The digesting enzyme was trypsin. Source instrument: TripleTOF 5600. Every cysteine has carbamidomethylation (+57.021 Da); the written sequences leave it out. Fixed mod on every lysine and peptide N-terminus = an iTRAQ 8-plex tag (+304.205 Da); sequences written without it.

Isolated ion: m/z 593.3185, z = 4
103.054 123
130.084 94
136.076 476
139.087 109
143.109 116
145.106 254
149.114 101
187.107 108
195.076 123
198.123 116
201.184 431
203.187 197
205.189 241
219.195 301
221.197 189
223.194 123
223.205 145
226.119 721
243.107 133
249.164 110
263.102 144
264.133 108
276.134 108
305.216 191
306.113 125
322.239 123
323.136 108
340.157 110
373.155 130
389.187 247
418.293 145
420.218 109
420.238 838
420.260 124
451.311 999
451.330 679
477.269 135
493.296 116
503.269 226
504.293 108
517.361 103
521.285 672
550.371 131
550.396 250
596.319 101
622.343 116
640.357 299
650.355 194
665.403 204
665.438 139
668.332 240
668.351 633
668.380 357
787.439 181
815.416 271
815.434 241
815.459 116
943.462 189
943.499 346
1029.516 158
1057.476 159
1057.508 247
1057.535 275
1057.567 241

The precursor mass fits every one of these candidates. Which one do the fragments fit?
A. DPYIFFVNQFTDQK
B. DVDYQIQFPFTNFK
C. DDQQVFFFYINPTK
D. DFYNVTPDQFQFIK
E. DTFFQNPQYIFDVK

E
How many b and y ions match? 2 for A, 3 for B, 2 for C, 4 for D and 9 for E.

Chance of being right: 0.99
Annotation: 136.076 immonium Y; 340.157 internal QNP; 420.238 b(1); 451.311 y(1); 493.296 a(2); 503.269 b(2)-H2O; 521.285 b(2); 550.396 y(2); 640.357 a(3); 650.355 b(3)-H2O; 665.403 y(3); 668.351 b(3); 815.416 b(4); 943.499 b(5); 1057.535 b(6)